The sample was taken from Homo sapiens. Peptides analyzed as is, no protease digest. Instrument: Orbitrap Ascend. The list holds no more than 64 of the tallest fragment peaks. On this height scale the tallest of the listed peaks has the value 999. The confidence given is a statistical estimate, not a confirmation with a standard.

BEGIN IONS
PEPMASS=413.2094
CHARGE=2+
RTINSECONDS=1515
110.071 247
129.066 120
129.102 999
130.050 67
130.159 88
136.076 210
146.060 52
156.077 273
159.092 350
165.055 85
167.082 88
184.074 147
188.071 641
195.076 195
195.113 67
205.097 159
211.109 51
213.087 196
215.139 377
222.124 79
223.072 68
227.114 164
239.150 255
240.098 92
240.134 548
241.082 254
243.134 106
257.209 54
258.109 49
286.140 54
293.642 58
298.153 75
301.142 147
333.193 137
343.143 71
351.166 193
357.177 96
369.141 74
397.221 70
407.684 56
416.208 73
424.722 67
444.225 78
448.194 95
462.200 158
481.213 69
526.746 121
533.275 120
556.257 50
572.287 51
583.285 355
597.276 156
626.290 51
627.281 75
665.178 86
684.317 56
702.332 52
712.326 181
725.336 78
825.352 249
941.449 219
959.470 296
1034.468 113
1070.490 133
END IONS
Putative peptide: LEADVAAH
Certainty: 0.99
Modifications: none
Molecular formula: C35H56N10O13
Precursor error: +1.7 ppm
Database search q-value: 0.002
Species: Homo sapiens
Precursor neutral mass: 824.404 Da
Residues the ladder does not order: A3-D4
Peak assignments:
  156.077 y1
  227.114 y2
  298.153 y3
  397.221 y4
  583.285 y6
  712.326 y7
  243.134 b2
  215.139 a2
  110.071 immonium H